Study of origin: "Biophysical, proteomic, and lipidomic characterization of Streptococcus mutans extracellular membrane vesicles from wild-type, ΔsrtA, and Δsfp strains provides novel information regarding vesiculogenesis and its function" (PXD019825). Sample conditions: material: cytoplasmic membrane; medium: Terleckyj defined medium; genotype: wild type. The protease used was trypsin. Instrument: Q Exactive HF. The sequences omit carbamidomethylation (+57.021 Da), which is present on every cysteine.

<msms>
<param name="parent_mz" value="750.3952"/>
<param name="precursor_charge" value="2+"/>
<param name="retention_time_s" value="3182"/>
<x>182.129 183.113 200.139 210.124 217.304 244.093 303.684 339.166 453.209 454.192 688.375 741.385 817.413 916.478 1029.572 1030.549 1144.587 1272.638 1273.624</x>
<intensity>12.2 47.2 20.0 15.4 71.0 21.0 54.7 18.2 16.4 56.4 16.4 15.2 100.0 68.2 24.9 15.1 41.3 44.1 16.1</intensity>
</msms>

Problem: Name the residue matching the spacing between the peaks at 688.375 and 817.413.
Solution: Subtraction gives 129.038, which matches the residue mass of glutamate (E) (129.043).

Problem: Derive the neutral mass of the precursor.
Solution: Evaluating 2 × (m/z − 1.00728) gives 1498.776 Da.

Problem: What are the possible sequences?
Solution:
  QVQDLVEQNASLR, confident, 99%

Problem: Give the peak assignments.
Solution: y6 688.375; y7 817.413; y8 916.478; y9 1029.572; y10 1144.587; y11 1272.638; b2-H2O 210.124; b3-NH3 339.166; b4-H2O 453.209; b4-NH3 454.192; a2 200.139; parent-H2O^2 741.385; internal QD 244.093

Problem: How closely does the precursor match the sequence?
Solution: Error in ppm: +1.3 (calculated m/z 750.3943).

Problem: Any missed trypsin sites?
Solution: No missed cleavages.

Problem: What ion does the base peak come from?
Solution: m/z 817.413 represents y7, namely the last 7 residues (EQNASLR), charge 1+.